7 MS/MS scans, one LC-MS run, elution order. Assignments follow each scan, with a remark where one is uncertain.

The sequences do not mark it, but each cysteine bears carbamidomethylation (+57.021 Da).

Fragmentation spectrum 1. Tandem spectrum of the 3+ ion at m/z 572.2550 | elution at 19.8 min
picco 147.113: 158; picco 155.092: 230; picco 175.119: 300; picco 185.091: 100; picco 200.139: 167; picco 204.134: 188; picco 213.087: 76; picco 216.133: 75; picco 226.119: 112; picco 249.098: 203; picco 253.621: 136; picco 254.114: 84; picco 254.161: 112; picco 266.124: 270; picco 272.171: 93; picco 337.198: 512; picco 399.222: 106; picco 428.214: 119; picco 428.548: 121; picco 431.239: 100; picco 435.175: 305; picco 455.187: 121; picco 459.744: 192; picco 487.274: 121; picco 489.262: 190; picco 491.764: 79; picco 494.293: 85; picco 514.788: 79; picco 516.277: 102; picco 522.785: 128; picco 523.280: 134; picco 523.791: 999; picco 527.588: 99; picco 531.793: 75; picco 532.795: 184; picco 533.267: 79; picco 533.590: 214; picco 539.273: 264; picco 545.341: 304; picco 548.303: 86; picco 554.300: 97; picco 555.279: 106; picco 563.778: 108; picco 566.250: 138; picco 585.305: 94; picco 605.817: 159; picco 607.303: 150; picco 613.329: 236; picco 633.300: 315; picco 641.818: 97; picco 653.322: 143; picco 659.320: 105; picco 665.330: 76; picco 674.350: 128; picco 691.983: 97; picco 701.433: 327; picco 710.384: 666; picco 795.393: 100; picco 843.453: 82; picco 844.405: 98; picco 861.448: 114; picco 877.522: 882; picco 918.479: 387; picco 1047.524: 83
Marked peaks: 175.119 [y1], 200.139 [y3-NH3 2+], 213.087 [b2-NH3], 399.222 [int(GVEI)], 431.239 [y7 2+], 459.744 [y8 2+], 545.341 [y4], 563.778 [y10-H2O 2+], 566.250 [prec-H2O 3+], 607.303 [y11-H3PO4 2+], 701.433 [y6], 843.453 [y7-H2O], 861.448 [y7], 918.479 [y8], 1047.524 [y9]
Candidates:
#1 QTSSS[Phospho]PEGCGVEIKR | 0.95

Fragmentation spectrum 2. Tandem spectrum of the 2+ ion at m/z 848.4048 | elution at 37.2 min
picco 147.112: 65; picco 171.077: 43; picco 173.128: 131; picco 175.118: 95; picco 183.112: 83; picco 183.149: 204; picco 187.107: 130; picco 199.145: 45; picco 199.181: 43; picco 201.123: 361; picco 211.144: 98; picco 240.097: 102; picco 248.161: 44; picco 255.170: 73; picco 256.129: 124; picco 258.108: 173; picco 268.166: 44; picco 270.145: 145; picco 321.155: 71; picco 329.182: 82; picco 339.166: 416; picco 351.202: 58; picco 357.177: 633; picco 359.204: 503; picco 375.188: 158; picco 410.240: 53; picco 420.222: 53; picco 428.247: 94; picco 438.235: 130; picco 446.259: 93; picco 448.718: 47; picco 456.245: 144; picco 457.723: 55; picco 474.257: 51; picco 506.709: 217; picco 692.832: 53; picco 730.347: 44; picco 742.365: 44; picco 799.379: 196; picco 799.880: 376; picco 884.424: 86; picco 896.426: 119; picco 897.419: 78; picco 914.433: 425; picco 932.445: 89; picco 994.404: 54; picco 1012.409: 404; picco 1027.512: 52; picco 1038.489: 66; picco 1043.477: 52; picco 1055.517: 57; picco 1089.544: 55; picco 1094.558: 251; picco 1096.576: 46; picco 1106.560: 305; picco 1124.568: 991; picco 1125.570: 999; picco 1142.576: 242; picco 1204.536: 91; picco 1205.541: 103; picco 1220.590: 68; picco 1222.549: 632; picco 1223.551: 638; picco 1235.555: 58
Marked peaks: 173.128 [a2], 175.118 [y1], 183.112 [b2-H2O], 183.149 [int(PL-CO)], 187.107 [int(SV)], 201.123 [b2], 211.144 [int(PL)], 270.145 [b3-H2O], 357.177 [b4-H2O], 359.204 [y3], 375.188 [b4], 446.259 [a5], 456.245 [b5-H2O], 457.723 [y10-H3PO4 2+], 474.257 [b5], 506.709 [y10 2+], 730.347 [y8-H3PO4], 914.433 [y10-H3PO4], 994.404 [y10-H2O], 1012.409 [y10], 1027.512 [y11-H3PO4], 1124.568 [y12-H3PO4], 1125.570 [y12-H3PO4 isotope], 1204.536 [y12-H2O], 1205.541 [y12-H2O isotope], 1222.549 [y12], 1223.551 [y12 isotope]
Candidates:
#1 VTSSVPLPSGGTSS[Phospho]PSR | 0.80
#2 VTSSVPLPSGGTS[Phospho]SPSR | 0.10
#3 VTSSVPLPSGGT[Phospho]SSPSR | 0.05
The doubt is over which residue is modified.

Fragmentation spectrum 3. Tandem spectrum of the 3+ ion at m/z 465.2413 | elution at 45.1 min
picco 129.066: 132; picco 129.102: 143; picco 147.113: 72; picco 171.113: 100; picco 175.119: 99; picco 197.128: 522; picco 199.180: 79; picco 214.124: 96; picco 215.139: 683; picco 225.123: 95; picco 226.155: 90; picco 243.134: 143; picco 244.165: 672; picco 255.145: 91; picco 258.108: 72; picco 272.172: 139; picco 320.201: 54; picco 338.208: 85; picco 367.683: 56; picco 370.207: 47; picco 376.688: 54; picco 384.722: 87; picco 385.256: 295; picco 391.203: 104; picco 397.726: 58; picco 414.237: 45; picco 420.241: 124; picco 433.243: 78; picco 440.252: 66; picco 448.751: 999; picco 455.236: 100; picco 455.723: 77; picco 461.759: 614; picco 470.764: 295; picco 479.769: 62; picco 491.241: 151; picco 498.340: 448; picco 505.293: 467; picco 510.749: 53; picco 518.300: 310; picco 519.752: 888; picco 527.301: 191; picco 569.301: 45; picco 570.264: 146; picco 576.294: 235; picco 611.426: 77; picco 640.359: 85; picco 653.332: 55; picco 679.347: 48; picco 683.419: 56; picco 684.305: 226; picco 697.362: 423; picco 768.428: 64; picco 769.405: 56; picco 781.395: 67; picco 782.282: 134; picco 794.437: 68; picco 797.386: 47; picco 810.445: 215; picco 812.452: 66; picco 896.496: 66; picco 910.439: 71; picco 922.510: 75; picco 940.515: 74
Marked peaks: 129.102 [y1-H2O], 147.113 [y1], 215.139 [a2], 225.123 [b2-H2O], 226.155 [y2-H2O], 243.134 [b2], 244.165 [y2], 258.108 [int(GAE)], 338.208 [b3-H2O], 391.203 [y6 2+], 414.237 [y4-H3PO4], 433.243 [b8-NH3 2+], 455.723 [y7 2+], 470.764 [y9-H3PO4 2+], 491.241 [y8 2+], 510.749 [y9-H2O 2+], 519.752 [y9 2+], 527.301 [y10-H3PO4 2+], 576.294 [y10 2+], 683.419 [y6-H3PO4], 697.362 [prec 2+], 781.395 [y6], 910.439 [y7], 940.515 [y9-H3PO4]
Candidates:
#1 ELLGAELRTS[Phospho]PK | 0.90
#2 ELLGAELRT[Phospho]SPK | 0.10
The doubt is over which residue is modified.

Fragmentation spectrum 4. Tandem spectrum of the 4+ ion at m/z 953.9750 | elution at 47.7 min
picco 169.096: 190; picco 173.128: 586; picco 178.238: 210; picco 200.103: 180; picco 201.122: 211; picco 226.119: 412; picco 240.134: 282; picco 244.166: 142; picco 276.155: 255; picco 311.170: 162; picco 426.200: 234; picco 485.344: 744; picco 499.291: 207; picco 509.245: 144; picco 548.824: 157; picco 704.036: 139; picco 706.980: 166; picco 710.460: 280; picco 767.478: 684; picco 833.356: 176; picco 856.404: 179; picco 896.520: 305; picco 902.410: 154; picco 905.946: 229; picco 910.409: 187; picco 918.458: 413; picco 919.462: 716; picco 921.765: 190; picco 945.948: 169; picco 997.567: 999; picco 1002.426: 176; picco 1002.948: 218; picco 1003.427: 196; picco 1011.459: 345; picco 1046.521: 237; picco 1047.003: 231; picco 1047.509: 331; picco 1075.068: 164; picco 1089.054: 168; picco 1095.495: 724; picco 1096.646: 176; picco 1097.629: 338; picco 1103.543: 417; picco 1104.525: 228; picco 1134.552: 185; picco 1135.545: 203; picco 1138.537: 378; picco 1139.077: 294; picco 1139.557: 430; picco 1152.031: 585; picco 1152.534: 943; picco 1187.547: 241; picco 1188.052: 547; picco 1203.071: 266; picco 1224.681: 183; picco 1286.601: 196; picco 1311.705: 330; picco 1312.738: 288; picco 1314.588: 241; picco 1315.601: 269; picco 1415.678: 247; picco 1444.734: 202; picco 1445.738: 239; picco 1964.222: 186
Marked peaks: 169.096 [int(AP)], 173.128 [a2], 200.103 [int(AQ)], 201.122 [b2], 226.119 [int(PGA)], 240.134 [int(APA)], 426.200 [b5-H2O], 485.344 [y4], 499.291 [y10 2+], 548.824 [y11 2+], 706.980 [b21 3+], 710.460 [y7], 767.478 [y8], 833.356 [b16 2+], 896.520 [y9], 997.567 [y10], 1002.426 [b20-H2O 2+], 1002.948 [b20-NH3 2+], 1011.459 [b20 2+], 1046.521 [b22-H3PO4 2+], 1095.495 [b22 2+], 1096.646 [y11], 1152.031 [b23 2+], 1152.534 [b23 2+ isotope], 1187.547 [b24 2+], 1188.052 [b24 2+ isotope], 1224.681 [y12], 1286.601 [b26-NH3 2+], 1311.705 [y13], 1314.588 [b14-H3PO4], 1315.601 [b14-H3PO4 isotope]
Candidates:
#1 SLDGAAAAESTDRS[Phospho]PRPTSAPAIAQSQVTEGPGAPIKK | 0.55
#2 SLDGAAAAES[Phospho]TDRSPRPTSAPAIAQSQVTEGPGAPIKK | 0.15
#3 SLDGAAAAEST[Phospho]DRSPRPTSAPAIAQSQVTEGPGAPIKK | 0.05
#4 S[Phospho]LDGAAAAESTDRSPRPTSAPAIAQSQVTEGPGAPIKK | 0.05
The doubt is over which residue is modified.

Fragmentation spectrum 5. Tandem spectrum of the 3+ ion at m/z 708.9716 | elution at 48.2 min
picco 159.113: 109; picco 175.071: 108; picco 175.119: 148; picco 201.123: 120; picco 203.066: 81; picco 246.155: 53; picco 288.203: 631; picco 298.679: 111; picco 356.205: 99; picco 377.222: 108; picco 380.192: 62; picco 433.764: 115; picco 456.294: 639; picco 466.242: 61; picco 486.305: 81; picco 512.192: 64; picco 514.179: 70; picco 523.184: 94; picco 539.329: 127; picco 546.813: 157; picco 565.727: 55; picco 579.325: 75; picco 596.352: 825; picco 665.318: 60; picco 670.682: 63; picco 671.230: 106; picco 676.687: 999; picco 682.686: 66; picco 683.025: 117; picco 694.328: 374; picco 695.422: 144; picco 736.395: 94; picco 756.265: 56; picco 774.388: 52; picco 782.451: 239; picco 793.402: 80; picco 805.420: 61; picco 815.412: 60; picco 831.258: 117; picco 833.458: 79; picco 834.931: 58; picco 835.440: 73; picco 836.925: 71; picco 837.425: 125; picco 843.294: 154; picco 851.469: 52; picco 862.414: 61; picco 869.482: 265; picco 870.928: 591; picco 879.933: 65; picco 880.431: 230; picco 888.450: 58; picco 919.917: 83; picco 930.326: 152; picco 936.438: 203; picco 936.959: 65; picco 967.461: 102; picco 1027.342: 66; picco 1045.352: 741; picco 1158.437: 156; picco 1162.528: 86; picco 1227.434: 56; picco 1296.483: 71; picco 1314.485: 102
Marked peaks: 175.071 [a2], 175.119 [y1], 201.123 [int(IS)], 203.066 [b2], 246.155 [y2], 298.679 [y6-H3PO4 2+], 456.294 [y4], 512.192 [int(HCVD)], 514.179 [b9-H2O 2+], 523.184 [b9 2+], 539.329 [y5-H3PO4], 596.352 [y6-H3PO4], 671.230 [b6], 694.328 [y6], 695.422 [y7-H3PO4], 782.451 [y8-H3PO4], 793.402 [y7], 831.258 [b7], 862.414 [y8-H2O], 869.482 [y9-H3PO4], 880.431 [y8], 930.326 [b8], 967.461 [y9], 1027.342 [b9-H2O], 1045.352 [b9], 1158.437 [b10], 1314.485 [b12-H2O]
Candidates:
#1 DSSDEHCVDISSVGT[Phospho]PLAR | 0.99

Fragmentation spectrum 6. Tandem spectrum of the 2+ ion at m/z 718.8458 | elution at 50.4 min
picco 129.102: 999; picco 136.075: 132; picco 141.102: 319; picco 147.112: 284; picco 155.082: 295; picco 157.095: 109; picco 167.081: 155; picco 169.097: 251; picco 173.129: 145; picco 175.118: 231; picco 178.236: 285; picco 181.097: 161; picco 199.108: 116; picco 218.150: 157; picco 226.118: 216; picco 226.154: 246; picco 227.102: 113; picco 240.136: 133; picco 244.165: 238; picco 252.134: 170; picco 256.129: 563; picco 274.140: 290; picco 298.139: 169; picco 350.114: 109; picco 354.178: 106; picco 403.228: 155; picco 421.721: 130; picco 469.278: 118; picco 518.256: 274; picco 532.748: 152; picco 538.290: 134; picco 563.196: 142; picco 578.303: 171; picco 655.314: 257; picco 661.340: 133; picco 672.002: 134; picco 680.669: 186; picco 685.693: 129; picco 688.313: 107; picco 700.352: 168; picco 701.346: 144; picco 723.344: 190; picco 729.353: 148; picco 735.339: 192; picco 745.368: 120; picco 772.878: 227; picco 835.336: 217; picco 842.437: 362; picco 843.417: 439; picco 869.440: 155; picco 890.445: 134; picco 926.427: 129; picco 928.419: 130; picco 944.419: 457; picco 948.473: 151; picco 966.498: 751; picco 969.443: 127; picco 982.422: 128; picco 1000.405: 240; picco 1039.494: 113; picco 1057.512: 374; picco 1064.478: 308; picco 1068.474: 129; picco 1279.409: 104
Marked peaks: 129.102 [y1-H2O], 147.112 [y1], 226.118 [int(PGA)], 226.154 [y2-H2O], 244.165 [y2], 256.129 [b3-H2O], 274.140 [b3], 469.278 [y5], 532.748 [y10 2+], 538.290 [y6-H3PO4], 735.339 [y7], 869.440 [y9-H3PO4], 966.498 [y10-H3PO4], 1064.478 [y10]
Candidates:
#1 SSVVPTMVS[Phospho]PGAPK | 0.98

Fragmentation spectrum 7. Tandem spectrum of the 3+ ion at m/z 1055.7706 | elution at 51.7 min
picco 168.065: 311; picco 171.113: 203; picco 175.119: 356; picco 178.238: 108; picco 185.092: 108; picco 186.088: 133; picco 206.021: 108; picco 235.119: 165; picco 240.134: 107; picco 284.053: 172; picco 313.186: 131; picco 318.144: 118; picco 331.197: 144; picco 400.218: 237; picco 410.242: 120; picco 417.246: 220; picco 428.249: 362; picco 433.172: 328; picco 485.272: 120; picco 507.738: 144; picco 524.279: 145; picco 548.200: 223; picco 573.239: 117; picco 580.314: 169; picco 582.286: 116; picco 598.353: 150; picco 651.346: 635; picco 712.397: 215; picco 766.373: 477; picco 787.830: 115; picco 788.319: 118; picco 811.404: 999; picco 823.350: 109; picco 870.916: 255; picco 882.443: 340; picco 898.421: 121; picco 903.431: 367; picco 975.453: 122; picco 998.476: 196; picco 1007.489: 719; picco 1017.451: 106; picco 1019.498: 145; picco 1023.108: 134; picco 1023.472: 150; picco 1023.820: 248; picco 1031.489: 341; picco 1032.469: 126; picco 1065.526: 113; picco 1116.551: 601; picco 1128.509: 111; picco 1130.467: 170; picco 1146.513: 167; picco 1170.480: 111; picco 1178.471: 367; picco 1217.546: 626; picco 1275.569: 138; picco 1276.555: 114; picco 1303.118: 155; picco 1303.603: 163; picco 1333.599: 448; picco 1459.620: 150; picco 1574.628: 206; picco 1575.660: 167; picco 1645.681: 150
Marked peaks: 171.113 [b2], 175.119 [y1], 318.144 [int(PGY)], 400.218 [y3-NH3], 410.242 [b4-H2O], 417.246 [y3], 428.249 [b4], 433.172 [int(PGYD)], 485.272 [b5], 507.738 [y8-NH3 2+], 548.200 [int(PGYDD)], 580.314 [y4], 598.353 [b6], 651.346 [y5], 712.397 [b7], 766.373 [y6], 787.830 [y13-H3PO4 2+], 903.431 [y7], 1023.108 [prec-H3PO4 3+], 1031.489 [y8], 1128.509 [y9-H2O], 1146.513 [y9], 1178.471 [y20-H3PO4 2+], 1275.569 [y10], 1459.620 [y12-H3PO4], 1574.628 [y13-H3PO4], 1645.681 [y14-H3PO4]
Candidates:
#1 GLKEGINPGYDDYADS[Phospho]DEDQHDAYLER | 0.99

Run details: The analysed material came from Mus musculus. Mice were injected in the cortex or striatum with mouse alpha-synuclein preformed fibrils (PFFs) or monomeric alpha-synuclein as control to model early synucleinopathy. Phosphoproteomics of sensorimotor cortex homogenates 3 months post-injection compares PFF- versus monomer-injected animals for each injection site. Recorded for this sample: strain: C57; material: sensorimotor cortex homogenate; treatment: alpha-synuclein preformed fibrils; time: 3 months post-injection; extract: phosphopeptide enrichment (PolyMAC). Digestion was done with trypsin. Tandem mass spectra were obtained on Orbitrap Fusion Lumos by means of HCD fragmentation.